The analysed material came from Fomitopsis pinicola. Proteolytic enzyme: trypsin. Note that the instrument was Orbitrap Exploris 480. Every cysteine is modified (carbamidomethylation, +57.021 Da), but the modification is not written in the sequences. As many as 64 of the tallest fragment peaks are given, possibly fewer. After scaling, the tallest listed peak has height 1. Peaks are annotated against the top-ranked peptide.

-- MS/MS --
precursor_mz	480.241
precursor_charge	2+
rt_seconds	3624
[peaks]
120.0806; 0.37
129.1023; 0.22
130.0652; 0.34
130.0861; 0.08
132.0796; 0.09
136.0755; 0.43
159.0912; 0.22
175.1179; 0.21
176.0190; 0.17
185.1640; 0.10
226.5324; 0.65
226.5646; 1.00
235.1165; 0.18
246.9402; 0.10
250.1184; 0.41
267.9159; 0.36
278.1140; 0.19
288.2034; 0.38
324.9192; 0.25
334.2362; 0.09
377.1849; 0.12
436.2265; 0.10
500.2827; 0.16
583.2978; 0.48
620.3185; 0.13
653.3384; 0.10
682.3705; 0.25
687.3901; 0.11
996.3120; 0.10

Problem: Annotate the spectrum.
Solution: 175.1179 = y1, 436.2265 = y4, 583.2978 = y5, 682.3705 = y6, 278.1140 = b2, 377.1849 = b3, 250.1184 = a2, 120.0806 = imm. F, 136.0755 = imm. Y

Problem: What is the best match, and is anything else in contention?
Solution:
1. NYVFGFGR	very strong, 98%